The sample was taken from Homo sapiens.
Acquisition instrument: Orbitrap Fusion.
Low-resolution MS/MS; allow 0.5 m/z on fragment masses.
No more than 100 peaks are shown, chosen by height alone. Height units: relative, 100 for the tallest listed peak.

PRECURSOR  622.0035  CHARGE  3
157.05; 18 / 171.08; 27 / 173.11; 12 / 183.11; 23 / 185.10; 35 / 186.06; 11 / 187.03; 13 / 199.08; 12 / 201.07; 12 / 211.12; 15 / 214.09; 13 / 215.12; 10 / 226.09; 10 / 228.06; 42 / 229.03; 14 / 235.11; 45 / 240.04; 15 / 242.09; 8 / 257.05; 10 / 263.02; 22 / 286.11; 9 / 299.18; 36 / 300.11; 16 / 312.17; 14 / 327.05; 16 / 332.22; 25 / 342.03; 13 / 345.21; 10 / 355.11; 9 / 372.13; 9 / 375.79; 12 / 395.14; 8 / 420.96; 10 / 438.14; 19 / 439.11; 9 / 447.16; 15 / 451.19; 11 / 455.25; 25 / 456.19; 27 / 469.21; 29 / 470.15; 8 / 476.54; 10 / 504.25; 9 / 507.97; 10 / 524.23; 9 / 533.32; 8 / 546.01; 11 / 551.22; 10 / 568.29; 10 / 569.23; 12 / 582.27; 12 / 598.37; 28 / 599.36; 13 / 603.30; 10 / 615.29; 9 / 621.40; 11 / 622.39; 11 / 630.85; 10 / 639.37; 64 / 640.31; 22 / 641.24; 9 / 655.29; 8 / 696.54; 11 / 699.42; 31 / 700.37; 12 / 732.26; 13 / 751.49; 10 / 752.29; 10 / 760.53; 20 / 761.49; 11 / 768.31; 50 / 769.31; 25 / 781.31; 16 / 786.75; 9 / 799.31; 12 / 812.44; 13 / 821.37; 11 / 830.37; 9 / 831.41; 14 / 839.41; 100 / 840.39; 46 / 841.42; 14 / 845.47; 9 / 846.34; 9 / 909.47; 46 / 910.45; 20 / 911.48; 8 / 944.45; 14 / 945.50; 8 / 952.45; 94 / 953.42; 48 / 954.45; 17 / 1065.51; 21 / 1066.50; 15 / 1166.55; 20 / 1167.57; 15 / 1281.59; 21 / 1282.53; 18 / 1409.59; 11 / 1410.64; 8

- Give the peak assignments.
  y1 = 185.10; y2 = 332.22; y3 = 469.21; y3++ = 235.11; y4 = 582.27; y5 = 639.37; y6 = 768.31; y7 = 839.41; y8 = 952.45; y9 = 1065.51; y9++ = 533.32; y10 = 1166.55; y11 = 1281.59; b2 = 171.08; b3 = 228.06; b5 = 455.25; b8 = 799.31; y3-H2O = 451.19; y7-H2O = 821.37; b8-H2O = 781.31; a4 = 299.18; y3 iso1 = 470.15; y5 iso1 = 640.31; y8 iso1 = 953.42; y9 iso1 = 1066.50; y10 iso1 = 1167.57

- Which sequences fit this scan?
  IGGVQQDTILAEGLHFR[+10.0083]
Confidence in the match: firm

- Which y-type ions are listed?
  y1, y2, y3, y4, y5, y6, y7, y8, y9, y10 and y11.

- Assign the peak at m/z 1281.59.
  The peak at m/z 1281.59 is y11: the last 11 residues (DTILAEGLHFR), charge 1+.